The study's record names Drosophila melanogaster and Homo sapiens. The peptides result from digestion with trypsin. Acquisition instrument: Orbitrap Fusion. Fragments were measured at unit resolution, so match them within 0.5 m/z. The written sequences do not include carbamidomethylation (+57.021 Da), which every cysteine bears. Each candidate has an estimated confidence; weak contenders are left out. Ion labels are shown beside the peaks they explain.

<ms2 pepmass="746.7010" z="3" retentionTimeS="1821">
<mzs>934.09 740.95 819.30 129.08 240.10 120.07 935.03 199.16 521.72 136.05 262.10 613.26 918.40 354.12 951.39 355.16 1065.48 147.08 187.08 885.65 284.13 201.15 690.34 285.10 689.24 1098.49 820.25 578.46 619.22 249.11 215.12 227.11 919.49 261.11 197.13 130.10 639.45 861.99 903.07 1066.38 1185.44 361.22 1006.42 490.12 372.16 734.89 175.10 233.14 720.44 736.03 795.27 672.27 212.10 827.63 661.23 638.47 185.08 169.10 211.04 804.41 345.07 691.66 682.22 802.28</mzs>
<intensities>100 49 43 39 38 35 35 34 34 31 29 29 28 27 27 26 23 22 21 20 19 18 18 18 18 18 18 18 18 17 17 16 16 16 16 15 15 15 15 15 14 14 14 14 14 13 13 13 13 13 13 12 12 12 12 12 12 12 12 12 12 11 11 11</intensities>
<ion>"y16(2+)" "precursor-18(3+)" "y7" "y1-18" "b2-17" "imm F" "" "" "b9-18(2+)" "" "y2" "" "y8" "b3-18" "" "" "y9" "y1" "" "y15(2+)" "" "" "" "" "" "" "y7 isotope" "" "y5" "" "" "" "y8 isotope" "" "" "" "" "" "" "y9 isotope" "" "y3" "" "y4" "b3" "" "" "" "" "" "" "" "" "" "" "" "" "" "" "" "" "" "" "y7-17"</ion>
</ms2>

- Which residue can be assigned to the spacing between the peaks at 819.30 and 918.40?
  Peak-to-peak difference 99.10; matches valine (V), residue mass 99.07.

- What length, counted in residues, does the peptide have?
  Number of residues: 19.

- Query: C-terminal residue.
  That is lysine (K).

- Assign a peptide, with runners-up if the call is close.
  QQDPPIEHDLFVSLEEVDK
Assignment confidence: very strong, 99%

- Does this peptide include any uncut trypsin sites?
  Missed cleavages: none.

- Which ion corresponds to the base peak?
  The peak at m/z 934.09 is y16(2+): the last 16 residues (PPIEHDLFVSLEEVDK), charge 2+.

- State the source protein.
  DnaJ protein homolog 1 (DnaJ-1, Q24133, Drosophila melanogaster), residues 154 to 172.

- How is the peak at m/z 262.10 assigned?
  Identity of m/z 262.10: y2 - the last 2 residues (DK), charge 1+.